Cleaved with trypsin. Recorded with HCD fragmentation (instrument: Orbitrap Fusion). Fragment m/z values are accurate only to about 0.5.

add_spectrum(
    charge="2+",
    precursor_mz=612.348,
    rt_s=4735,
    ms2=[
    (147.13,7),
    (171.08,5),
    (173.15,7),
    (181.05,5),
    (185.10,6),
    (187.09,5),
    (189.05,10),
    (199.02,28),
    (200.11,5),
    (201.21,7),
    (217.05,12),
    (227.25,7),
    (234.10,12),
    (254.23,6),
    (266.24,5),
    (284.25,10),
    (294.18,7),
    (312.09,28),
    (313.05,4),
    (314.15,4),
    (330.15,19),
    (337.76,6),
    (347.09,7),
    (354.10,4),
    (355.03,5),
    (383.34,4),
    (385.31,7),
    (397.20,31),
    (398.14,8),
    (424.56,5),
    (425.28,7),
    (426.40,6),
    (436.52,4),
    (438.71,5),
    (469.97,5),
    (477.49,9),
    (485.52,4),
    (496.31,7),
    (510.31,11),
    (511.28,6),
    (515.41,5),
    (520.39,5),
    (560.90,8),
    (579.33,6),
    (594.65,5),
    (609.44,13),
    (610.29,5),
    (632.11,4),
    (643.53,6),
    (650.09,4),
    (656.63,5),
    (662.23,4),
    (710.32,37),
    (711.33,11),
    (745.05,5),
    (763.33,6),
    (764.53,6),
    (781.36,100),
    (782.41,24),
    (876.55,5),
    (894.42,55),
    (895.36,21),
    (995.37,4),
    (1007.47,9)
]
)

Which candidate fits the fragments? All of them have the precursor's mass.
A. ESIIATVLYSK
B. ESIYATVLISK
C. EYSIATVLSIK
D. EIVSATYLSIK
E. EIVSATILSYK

ESIIATVLYSK, labeled A. Matched b and y ions per candidate: 11 for A, 8 for B, 3 for C, 5 for D and 5 for E.

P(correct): 0.99
What each peak is:
ion	m/z
y1	147.13
a2	189.05
b2-H2O	199.02
b2	217.05
y2	234.10
b3-H2O	312.09
b3	330.15
y3	397.20
y3 iso1	398.14
b4-H2O	425.28
b5-H2O	496.31
y4	510.31
y5	609.44
y5 iso1	610.29
y6	710.32
y6 iso1	711.33
y7-H2O	763.33
y7	781.36
y7 iso1	782.41
y8-H2O	876.55
y8	894.42
y8 iso1	895.36
y9	1007.47